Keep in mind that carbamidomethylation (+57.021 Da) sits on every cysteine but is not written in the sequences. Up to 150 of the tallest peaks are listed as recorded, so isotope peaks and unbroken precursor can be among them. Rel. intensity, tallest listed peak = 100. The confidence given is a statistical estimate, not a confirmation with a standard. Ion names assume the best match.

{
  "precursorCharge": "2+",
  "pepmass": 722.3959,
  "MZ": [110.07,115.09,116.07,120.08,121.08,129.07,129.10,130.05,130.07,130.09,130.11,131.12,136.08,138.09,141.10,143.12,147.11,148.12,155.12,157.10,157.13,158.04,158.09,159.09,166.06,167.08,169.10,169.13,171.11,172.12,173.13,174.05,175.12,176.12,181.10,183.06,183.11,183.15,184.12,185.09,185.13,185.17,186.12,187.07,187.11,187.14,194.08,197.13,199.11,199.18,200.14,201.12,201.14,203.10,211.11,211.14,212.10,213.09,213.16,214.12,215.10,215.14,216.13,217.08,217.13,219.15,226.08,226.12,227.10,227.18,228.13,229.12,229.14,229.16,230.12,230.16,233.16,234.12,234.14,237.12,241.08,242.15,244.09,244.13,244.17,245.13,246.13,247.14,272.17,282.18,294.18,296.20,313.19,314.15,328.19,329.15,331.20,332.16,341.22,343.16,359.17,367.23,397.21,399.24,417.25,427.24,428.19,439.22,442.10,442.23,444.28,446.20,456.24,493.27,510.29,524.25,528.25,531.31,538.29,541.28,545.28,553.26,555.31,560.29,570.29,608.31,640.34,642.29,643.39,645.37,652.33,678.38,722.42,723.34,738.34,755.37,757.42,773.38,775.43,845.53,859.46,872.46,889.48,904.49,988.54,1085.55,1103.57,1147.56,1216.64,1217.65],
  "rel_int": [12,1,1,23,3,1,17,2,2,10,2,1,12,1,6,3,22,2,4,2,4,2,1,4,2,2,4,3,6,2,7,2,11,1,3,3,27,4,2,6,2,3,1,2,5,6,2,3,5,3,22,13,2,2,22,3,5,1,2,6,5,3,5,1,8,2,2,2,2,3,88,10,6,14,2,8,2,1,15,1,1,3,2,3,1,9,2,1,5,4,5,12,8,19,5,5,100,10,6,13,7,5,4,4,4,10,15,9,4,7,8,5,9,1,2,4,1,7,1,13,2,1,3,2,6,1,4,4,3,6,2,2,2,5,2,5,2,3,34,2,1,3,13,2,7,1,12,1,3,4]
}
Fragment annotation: 147.11 = y1 +K, 234.14 = y2 +S, 331.20 = y3 +P, 444.28 = y4 +I, 531.31 = y5 +S, 678.38 = y6 +F, 775.43 = y7 +P, 889.48 = y8 +N, 988.54 = y9 +V, 1103.57 = y10 +D, 228.13 = b2 +LN, 341.22 = b3 +L, 456.24 = b4 +D, 555.31 = b5 +V, 129.10 = y1-H2O, 130.09 = y1-NH3, 216.13 = y2-H2O, 313.19 = y3-H2O, 757.42 = y7-H2O, 872.46 = y8-NH3, 211.11 = b2-NH3, 439.22 = b4-NH3, 538.29 = b5-NH3, 652.33 = b6-NH3, 200.14 = a2, 157.10 = internal-PS-CO, 167.08 = internal-PS-H2O, 173.13 = internal-SI-CO, 183.11 = internal-SI-H2O, 183.15 = internal-IP-CO, 185.09 = internal-PS, 186.12 = internal-VN-CO, 187.11 = internal-DV-CO, 201.12 = internal-SI, 211.14 = internal-IP, 212.10 = internal-NP, 214.12 = internal-VN, 215.10 = internal-DV, 217.13 = internal-PF-CO, 229.12 = internal-LD, 245.13 = internal-PF, 314.15 = internal-PFS-H2O, 328.19 = internal-LDV, 329.15 = internal-DVN, 332.16 = internal-PFS, 343.16 = internal-NLD, 359.17 = internal-NPF, 442.23 = internal-NLDV, 446.20 = internal-NPFS, 120.08 = immonium F, 121.08 = immonium F+i, 148.12 = y1+i, 184.12 = internal-SI-H2O+i, 201.14 = a2+i, 229.14 = b2+i, 230.12 = internal-LD+i, 246.13 = internal-PF+i
Sequence: LNLDVNPFSIPSK
Conf.: 99%
Molecular formula: C66H106N16O20; Mass error: +0.2 ppm; Matched intensity: 66%; Precursor neutral mass: 1442.777 Da; Residues the ladder does not order: L1-N2

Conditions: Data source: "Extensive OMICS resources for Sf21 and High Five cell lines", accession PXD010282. The study's record names Spodoptera frugiperda and Trichoplusia ni. Conditions of this sample: strain: Sf21; material: cells; extract: tryptic peptides, high pH reversed-phase prefractionated; method: MaxQuant Andromeda peak list, HCD FTMS. Digestion was done with trypsin. Multiply charged fragments may be listed at their singly charged m/z, since the data were charge-deconvoluted.